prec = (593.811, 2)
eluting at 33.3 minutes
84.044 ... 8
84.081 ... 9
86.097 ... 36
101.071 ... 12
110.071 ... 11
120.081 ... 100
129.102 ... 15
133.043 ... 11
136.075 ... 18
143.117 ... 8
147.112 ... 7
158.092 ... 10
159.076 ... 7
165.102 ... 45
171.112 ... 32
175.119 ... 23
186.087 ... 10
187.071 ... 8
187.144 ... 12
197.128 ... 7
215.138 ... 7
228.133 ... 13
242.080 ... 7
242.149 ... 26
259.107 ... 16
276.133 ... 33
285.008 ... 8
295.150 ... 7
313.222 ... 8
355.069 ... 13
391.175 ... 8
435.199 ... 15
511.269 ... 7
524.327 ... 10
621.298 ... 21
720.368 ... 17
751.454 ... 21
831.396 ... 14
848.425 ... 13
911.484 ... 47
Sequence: FQC[Carbamidomethyl]GGILVHR (high, 85%)
PTMs: carbamidomethylation on C3; Intensity explained: 57%; Backbone bonds with an ion: 4 of 9; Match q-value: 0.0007; Species: Homo sapiens; Neutral mass: 1185.607 Da; Order not fixed by the main ion series: F1-Q2, G4-I6, L7-H9
Assigned peaks:
120.081,F immonium
911.484,y8
86.097,L/I immonium
276.133,b2
171.112,int(GI)
175.119,y1
751.454,y7
259.107,b2-NH3
228.133,int(GGI)
101.071,Q immonium
133.043,C(cam) immonium
110.071,H immonium
524.327,y4
158.092,y1-NH3
84.044,Q-NH3 immonium
143.117,int(GI-CO)
295.150,y2-NH3

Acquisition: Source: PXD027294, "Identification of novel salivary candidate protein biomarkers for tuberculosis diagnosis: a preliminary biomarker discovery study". Organism of origin: Homo sapiens. Recorded for this sample: material: saliva. Proteins were proteolysed with trypsin. Acquisition details: instrument Q Exactive, fragmentation HCD.